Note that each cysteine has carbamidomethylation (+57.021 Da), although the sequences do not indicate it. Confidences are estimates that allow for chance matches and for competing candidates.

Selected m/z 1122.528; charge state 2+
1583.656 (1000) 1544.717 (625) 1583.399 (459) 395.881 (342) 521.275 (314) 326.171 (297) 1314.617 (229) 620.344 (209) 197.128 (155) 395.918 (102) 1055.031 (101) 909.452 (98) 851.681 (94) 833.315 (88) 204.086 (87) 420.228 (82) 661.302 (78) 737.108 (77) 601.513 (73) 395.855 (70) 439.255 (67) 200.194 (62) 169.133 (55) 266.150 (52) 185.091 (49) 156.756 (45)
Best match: SSSPVELTESDTEYVVTCIK
Conf.: 0.90
Chemical formula: C95H154N22O38S
Theoretical neutral mass: 2243.0515 Da
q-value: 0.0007
Source protein: Coatomer subunit gamma (G4V6J3)
Position in protein: 659-678
Neutral mass: 2243.041 Da
Stretches of unproven order: S1-L7, T8-E9, S10-V15, C18-K20
Peak identities: 420.228 -> y(3); 521.275 -> y(4); 620.344 -> y(5); 1314.617 -> y(11); 1544.717 -> y(13); 326.171 -> PVE internal; 439.255 -> PVEL internal

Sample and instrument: Organism of origin: Schistosoma mansoni. Recorded for this sample: material: esophageal fragment of adult worm; time: adult, 45 days after mouse infection. Peptides were produced with trypsin as the protease. Measurements were performed with Q Exactive HF as the instrument.